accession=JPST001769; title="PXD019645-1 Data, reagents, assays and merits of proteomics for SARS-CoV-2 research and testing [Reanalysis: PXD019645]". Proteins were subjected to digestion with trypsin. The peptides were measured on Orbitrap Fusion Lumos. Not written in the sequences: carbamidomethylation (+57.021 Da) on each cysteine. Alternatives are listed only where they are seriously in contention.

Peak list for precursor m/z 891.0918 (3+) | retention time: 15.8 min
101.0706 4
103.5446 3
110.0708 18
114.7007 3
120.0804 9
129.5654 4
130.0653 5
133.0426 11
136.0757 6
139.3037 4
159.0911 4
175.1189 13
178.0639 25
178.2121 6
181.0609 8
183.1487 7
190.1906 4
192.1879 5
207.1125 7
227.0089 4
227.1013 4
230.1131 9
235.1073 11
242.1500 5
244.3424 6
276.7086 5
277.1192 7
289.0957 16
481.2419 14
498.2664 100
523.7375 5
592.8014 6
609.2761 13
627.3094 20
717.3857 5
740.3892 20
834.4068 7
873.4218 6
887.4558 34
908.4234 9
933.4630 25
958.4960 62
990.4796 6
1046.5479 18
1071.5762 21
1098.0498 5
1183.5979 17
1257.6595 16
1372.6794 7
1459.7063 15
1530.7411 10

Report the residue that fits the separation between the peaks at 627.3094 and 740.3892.
Gap: 113.0798 | Match: leucine or isoleucine (L/I) | Residue mass: 113.0841

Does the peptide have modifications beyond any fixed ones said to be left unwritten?
Yes. What should be reported: oxidation on M4.

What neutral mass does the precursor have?
2670.254 Da, which is the difference m/z − 1.00728 multiplied by 3.

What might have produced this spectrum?
CQSM[Oxidation]GLLPTHASDWLAFIEPPER (confidence 0.99)

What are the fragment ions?
101.0706 immonium Q
110.0708 immonium H
120.0804 immonium F
133.0426 a1
159.0911 immonium W
175.1189 y1
227.1013 int EP
289.0957 b2
481.2419 y4-NH3
498.2664 y4
627.3094 y5
740.3892 y6
834.4068 y14++
887.4558 y7
933.4630 y16++
958.4960 y8
1046.5479 y18++
1071.5762 y9
1183.5979 y21-NH3++
1257.6595 y10
1372.6794 y11
1459.7063 y12
1530.7411 y13

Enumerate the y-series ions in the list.
y1, y4, y5, y6, y7, y8, y9, y10, y11, y12, y13, y14, y16 and y18.

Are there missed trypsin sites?
It has none.